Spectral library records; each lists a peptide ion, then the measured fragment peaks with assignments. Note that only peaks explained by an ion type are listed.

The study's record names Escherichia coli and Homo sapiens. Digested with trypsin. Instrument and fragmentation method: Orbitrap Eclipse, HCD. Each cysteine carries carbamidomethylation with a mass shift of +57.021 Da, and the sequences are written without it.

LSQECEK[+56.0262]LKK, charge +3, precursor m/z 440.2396
101.0708 173 <imm(Q)>
102.0548 131 <imm(E)>
129.1020 1000 <y1-H2O>
130.0861 251 <y1-NH3>
133.0428 103 <imm(C(cam))>
147.1126 431 <y1>
173.1283 293 <a2>
201.1232 264 <b2>
257.1974 91 <y2-H2O>
275.2078 268 <y2>
388.2921 136 <y3>
431.2467 112 <y6 2+>
474.2022 135 <int CEK[+56.0262]>
486.7633 112 <y7-H2O 2+>
550.7932 201 <y8-H2O 2+>
551.2876 339 <y8-NH3 2+>
559.7976 100 <y8 2+>
572.4131 167 <y4>
603.3140 416 <y9 2+>
701.4557 136 <y5>
861.4858 331 <y6>
990.5284 421 <y7>
Probability correct: 90%